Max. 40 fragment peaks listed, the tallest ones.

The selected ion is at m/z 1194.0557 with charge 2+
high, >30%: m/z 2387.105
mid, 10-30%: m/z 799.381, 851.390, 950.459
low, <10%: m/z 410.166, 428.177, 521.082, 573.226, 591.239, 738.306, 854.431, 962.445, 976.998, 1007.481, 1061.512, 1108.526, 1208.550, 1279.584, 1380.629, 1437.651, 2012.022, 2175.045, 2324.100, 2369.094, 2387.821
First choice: DPNTYFIVGTAM[Oxidation]VYPEEAEPK
Estimated confidence: very strong, 99%
Molecular formula: C108H159N23O36S; Calculated monoisotopic mass: 2386.1039 Da; Precursor error: -2.9 ppm; Bond coverage: 11 of 20; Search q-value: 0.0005; Protein match: DNA damage-binding protein 1 (Ddb1, Q3U1J4); Residues: 824-844; Protein's organism: Mus musculus; Order taken from the database: D1-T4, P15-K21
Peak annotations: 799.381 = y(7), 962.445 = y(8), 1061.512 = y(9), 1208.550 = y(10), 1279.584 = y(11), 1380.629 = y(12), 1437.651 = y(13), 428.177 = b(4), 591.239 = b(5), 738.306 = b(6), 851.390 = b(7), 950.459 = b(8), 1007.481 = b(9), 1108.526 = b(10), 410.166 = b(4)-H2O, 573.226 = b(5)-H2O, 2387.105 = prec

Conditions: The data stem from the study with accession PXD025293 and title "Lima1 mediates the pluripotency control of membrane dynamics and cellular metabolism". The sample derives from Mus musculus. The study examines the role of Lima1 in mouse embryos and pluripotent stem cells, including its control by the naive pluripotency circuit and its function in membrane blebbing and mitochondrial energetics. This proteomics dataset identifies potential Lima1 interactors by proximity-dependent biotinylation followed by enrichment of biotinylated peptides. The sample: treatment: proximity-dependent biotinylation of Lima1 interactors; extract: anti-biotin antibody enrichment of biotinylated peptides. The peptides come from proteins digested with trypsin. Acquired on timsTOF Pro. The software merged each recognised isotope cluster into one peak at charge 1.